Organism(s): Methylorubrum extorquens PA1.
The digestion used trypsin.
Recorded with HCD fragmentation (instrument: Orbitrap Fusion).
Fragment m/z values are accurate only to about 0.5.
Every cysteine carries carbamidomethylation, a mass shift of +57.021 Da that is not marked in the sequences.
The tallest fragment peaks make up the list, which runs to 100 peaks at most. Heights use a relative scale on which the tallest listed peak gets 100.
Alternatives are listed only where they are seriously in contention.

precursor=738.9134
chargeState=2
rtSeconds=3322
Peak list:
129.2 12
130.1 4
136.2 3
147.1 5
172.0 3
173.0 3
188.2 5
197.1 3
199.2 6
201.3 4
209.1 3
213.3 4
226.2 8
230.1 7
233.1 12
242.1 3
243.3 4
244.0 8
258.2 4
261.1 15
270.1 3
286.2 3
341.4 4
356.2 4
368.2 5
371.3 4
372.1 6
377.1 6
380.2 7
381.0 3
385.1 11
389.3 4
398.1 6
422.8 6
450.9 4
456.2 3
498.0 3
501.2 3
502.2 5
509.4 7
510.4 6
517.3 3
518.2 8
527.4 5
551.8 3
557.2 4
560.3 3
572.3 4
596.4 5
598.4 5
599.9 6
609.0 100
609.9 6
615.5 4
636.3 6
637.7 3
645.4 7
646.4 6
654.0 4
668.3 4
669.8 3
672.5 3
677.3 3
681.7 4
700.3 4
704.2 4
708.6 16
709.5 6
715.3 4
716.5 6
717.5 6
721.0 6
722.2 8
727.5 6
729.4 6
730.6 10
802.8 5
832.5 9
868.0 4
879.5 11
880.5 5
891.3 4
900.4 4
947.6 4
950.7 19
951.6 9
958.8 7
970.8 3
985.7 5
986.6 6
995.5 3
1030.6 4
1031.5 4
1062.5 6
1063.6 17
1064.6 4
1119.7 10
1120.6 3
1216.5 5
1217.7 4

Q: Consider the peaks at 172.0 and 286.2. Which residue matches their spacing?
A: For a gap of 114.2, the match is asparagine (N), with residue mass 114.0.

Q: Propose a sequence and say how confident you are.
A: [Carbamyl]-QNKLAYTLIQNK
Assignment confidence: 90%

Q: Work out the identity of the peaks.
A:
y1-H2O 129.2
imm Y 136.2
y1 147.1
b1 172.0
y2-NH3 244.0
a2 258.2
y2 261.1
b2 286.2
y3 389.3
y4 502.2
b4-H2O 509.4
b4 527.4
b10++ 609.0
y5 615.5
y6 716.5
y7 879.5
y7 M+1 880.5
y8 950.7
y8 M+1 951.6
y9 1063.6
y9 M+1 1064.6
b10 1216.5
b10 M+1 1217.7

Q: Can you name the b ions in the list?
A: b1, b2, b4 and b10.

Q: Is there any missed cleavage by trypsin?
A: 1 found, after K3.